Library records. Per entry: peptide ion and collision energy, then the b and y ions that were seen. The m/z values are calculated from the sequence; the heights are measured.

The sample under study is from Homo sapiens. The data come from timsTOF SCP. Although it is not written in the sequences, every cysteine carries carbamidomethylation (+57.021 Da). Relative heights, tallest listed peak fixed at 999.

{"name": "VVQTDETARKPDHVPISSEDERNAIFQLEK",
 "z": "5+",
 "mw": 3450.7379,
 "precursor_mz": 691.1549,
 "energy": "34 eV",
 "x": [276.16,389.24,543.28,624.34,664.37,681.85,739.37,746.38,789.89,833.41,837.43,889.95,938.48,1226.63],
 "intensity": [64,614,806,699,371,999,742,763,678,592,671,735,828,342],
 "label": ["y2+","y3+","b5+","y10++","y5+","y11++","b13++","y12++","y13++","y14++","b15++","y15++","y16++","y21++"]}

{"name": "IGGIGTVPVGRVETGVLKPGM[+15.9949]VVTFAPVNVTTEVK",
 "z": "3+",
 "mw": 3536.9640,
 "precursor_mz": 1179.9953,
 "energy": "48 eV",
 "x": [341.22,577.32,746.93,790.43,803.47,867.52,986.55,1117.14],
 "intensity": [784,999,969,799,718,592,444,896],
 "label": ["b4+","y5+","b16++","y7+","b17++","b18++","y9+","b23++"]}

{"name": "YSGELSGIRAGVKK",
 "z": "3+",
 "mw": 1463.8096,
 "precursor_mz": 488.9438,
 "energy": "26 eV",
 "x": [251.10,275.21,386.26,414.77,431.30,437.17,458.29,502.33,514.83,550.25,579.35,607.86,651.38,658.44,659.86,771.52,828.54,915.57,1028.66],
 "intensity": [178,165,121,213,64,121,200,185,128,137,248,252,999,102,161,43,157,123,64],
 "label": ["b2+","y2+","y7++","y8++","y4+","b4+","y9++","y5+","y10++","b5+","y11++","y12++","y13++","y6+","b13++","y7+","y8+","y9+","y10+"]}

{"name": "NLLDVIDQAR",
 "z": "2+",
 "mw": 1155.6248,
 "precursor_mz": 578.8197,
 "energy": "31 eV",
 "x": [228.13,341.22,374.21,456.25,489.24,555.31,602.33,668.40,701.39,816.42,929.51,1042.59],
 "intensity": [331,583,337,568,999,442,415,221,526,852,804,421],
 "label": ["b2+","b3+","y3+","b4+","y4+","b5+","y5+","b6+","y6+","y7+","y8+","y9+"]}

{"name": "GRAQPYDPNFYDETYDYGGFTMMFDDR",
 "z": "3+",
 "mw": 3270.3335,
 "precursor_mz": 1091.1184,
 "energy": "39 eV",
 "x": [405.17,413.23,552.24,670.28,673.34,683.28,777.34,788.37,814.32,827.86,859.84,909.39,915.37,966.91,1048.44,1062.44,1105.46,1178.99,1229.52,1242.49,1339.54,1454.57],
 "intensity": [416,226,365,301,270,400,555,258,293,194,254,999,210,385,380,293,385,258,333,285,107,274],
 "label": ["y3+","b4+","y4+","y11++","b6+","y5+","b13++","b7+","y6+","b14++","y14++","b15++","y7+","b16++","b17++","y8+","b19++","b20++","b21++","y20++","y11+","y12+"]}

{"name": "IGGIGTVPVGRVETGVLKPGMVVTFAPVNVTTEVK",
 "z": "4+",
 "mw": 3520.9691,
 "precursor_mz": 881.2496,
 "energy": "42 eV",
 "x": [228.13,341.22,398.24,476.27,493.78,499.29,529.30,577.32,598.36,602.83,668.88,676.39,697.39,746.93,790.43,889.50,894.98,986.55,1007.60,1057.59,1144.14,1159.67,1233.20],
 "intensity": [729,394,338,349,999,368,500,421,980,379,244,406,458,304,282,207,45,278,154,41,169,484,440],
 "label": ["b3+","b4+","b5+","y4+","y9++","b6+","y10++","y5+","b7+","y11++","b14++","y6+","b15++","b16++","y7+","y8+","y17++","y9+","b11+","y10+","y22++","b24++","b25++"]}

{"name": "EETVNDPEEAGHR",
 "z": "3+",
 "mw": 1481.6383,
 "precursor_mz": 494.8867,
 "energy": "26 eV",
 "x": [259.09,360.14,369.20,398.19,440.24,455.70,459.21,512.73,562.26,569.28,612.78,677.31,688.28,698.32,795.37,910.40,1024.44],
 "intensity": [329,295,289,999,608,422,270,500,348,245,307,285,258,282,239,304,140],
 "label": ["b2+","b3+","y3+","y7++","y4+","y8++","b4+","y9++","y10++","y5+","y11++","y12++","b6+","y6+","y7+","y8+","y9+"]}

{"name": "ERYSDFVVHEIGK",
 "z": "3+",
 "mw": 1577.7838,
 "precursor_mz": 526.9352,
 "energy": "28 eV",
 "x": [292.16,317.22,341.70,391.23,399.67,446.26,449.21,449.21,464.77,536.25,567.27,583.32,631.79,647.33,651.27,682.39,688.34,716.85,781.46,798.34,897.41,996.48],
 "intensity": [670,583,907,820,399,485,612,733,999,416,624,716,728,635,728,739,930,751,456,918,185,283],
 "label": ["y5++","y3+","y6++","y7++","b6++","y4+","b7++","b3+","y8++","b4+","b9++","y5+","b10++","y11++","b5+","y6+","b11++","b12++","y7+","b6+","b7+","b8+"]}

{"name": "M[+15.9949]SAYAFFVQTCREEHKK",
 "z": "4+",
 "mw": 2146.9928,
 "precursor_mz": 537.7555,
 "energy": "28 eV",
 "x": [275.21,306.11,412.27,469.18,540.21,541.31,544.27,608.30,657.83,670.35,687.28,731.37,804.90,826.45,834.35,840.42,921.95,957.47,986.48,1087.53,1215.59],
 "intensity": [183,187,359,192,322,283,517,880,999,233,366,789,329,178,114,206,503,123,171,128,142],
 "label": ["y2+","b3+","y3+","b4+","b5+","y4+","y8++","y9++","y10++","y5+","b6+","y11++","y12++","y6+","b7+","y13++","y14++","y15++","y7+","y8+","y9+"]}